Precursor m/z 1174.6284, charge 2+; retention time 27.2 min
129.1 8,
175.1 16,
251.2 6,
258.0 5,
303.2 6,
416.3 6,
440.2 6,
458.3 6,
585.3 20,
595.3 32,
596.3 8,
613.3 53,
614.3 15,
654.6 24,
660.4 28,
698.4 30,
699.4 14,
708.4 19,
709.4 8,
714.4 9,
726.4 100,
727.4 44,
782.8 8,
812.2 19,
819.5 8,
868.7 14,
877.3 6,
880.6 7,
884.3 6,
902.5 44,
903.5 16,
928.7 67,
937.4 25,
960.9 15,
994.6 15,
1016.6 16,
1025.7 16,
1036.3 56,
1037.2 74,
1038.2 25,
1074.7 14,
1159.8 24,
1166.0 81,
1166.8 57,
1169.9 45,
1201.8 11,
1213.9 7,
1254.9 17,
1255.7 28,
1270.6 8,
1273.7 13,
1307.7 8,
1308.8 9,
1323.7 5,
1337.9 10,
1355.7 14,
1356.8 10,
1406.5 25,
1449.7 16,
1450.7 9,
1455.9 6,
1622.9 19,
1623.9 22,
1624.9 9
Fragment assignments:
* 175.1 = y1 +R
* 303.2 = y2 +Q
* 416.3 = y3 +I
* 660.4 = y5 +PF
* 902.5 = y7 +NK
* 1016.6 = y8 +N
* 1355.7 = y11 +TTH
* 1622.9 = y14 +PGL
* 812.2 = y14++
* 868.7 = y15++ +L
* 1074.7 = y19++
* 613.3 = b6
* 726.4 = b7 +L
* 880.6 = b9 +PG
* 458.3 = b5-H2O
* 595.3 = b6-H2O
* 708.4 = b7-H2O
* 585.3 = a6
* 698.4 = a7
* 1166.0 = precursor-H2O++
* 596.3 = b6-H2O isotope
* 614.3 = b6 isotope
* 709.4 = b7-H2O isotope
* 727.4 = b7 isotope
* 903.5 = y7 isotope
* 1356.8 = y11 isotope
* 1623.9 = y14 isotope
Peptide: SLSTSHLPGLTTHNNKPFIQR
ID confidence: 99%
Not ruled out: -
Chemical formula: C103H166N32O31
Calculated mass: 2347.2397 Da
Intensity explained: 49%
Bonds covered: 11 of 20
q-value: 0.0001
Protein's organism: Mus musculus
Precursor neutral mass: 2347.242 Da

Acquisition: organism=Mus musculus. The study examines the order of chromatin and transcription changes during X chromosome loss of activity, induced by doxycycline-driven Xist expression in female mouse embryonic stem cells. To find HDAC3 interaction partners, anti-FLAG immunoprecipitations from endogenously 3xFLAG-tagged HDAC3 cells were compared with untagged parental cells by label-free mass spectrometry, in five replicates each. Experimental condition: strain: TX1072 female embryonic stem cell line or derived clone; material: embryonic stem cell nuclear extract; extract: anti-FLAG immunoprecipitation, on-bead digest. Protease for the digest: trypsin. Mass spectrometer: Orbitrap Fusion. Fragmentation method: HCD. MS2 resolution: low (0.5 m/z tolerance).